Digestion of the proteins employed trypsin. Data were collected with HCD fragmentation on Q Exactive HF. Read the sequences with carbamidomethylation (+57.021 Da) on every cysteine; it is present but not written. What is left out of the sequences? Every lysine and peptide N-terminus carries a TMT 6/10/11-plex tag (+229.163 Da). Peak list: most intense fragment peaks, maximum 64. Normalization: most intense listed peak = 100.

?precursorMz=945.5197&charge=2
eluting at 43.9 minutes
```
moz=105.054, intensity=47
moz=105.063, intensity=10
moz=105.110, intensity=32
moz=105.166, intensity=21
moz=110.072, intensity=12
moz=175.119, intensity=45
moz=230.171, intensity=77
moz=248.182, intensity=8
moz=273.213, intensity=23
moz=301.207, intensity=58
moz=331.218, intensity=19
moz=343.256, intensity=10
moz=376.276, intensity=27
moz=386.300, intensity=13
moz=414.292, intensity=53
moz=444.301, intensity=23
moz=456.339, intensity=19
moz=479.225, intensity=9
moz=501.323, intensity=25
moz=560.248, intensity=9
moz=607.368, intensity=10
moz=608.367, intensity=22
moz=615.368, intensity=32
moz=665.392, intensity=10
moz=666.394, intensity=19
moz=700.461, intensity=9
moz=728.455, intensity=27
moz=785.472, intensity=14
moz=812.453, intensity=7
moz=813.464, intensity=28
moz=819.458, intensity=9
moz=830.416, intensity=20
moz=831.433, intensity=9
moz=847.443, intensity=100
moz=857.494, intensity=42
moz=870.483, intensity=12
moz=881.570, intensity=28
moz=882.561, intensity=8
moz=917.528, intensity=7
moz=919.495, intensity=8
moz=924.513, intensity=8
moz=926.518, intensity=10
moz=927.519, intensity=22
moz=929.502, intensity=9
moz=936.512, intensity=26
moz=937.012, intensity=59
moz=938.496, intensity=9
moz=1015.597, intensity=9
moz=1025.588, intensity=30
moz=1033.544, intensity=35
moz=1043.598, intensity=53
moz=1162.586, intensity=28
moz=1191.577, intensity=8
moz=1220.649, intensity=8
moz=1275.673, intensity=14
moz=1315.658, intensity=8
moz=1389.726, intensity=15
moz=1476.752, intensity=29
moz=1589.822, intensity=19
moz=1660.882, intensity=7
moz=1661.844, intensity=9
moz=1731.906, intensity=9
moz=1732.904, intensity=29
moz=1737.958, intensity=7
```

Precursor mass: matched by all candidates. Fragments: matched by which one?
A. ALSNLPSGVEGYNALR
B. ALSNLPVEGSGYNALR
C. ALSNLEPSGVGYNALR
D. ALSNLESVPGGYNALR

D
Totals of matched b and y ions: 11 for A, 11 for B, 13 for C and 15 for D.

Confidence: very high
Explained peaks:
  175.12 y1
  230.17 intact tag
  273.21 a1
  301.21 b1
  386.30 a2
  414.29 b2
  501.32 b3
  560.25 internal-PGGYNA
  615.37 b4
  700.46 a5
  728.46 b5
  830.42 y8-NH3
  847.44 y8
  857.49 b6
  926.52 b7-H2O
  936.51 prec-H2O^2
  937.01 prec-NH3^2
  1015.60 a8
  1025.59 b8-H2O
  1033.54 y10
  1043.60 b8
  1162.59 y11
  1275.67 y12
  1389.73 y13
  1476.75 y14
  1589.82 y15